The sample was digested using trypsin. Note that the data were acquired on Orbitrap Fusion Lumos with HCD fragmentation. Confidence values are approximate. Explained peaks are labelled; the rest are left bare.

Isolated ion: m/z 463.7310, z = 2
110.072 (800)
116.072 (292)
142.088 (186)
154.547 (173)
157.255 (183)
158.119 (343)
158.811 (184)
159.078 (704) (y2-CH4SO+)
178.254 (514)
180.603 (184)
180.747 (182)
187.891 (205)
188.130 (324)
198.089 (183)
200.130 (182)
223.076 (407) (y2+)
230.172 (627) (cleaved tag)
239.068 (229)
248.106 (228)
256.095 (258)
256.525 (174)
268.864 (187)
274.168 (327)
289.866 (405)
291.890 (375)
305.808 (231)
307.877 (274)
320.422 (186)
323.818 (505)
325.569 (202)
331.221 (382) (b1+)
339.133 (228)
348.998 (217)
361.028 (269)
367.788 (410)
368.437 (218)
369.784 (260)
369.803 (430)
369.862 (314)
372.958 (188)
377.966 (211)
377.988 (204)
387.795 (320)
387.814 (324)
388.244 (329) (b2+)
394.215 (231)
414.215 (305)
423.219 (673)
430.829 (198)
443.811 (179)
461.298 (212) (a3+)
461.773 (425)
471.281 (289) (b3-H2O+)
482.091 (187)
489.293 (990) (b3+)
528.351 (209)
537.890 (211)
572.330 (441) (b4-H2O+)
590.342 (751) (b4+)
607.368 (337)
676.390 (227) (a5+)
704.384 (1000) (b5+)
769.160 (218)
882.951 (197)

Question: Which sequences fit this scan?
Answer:
- [TMT6plex]-TGTTNM[Oxidation]G, 98%

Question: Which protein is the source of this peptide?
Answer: Putative cell wall binding repeat 2-containing protein (Dhaf_4483, B8FWI6), residues 819 to 825.

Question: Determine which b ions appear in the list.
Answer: b1, b2, b3, b4 and b5.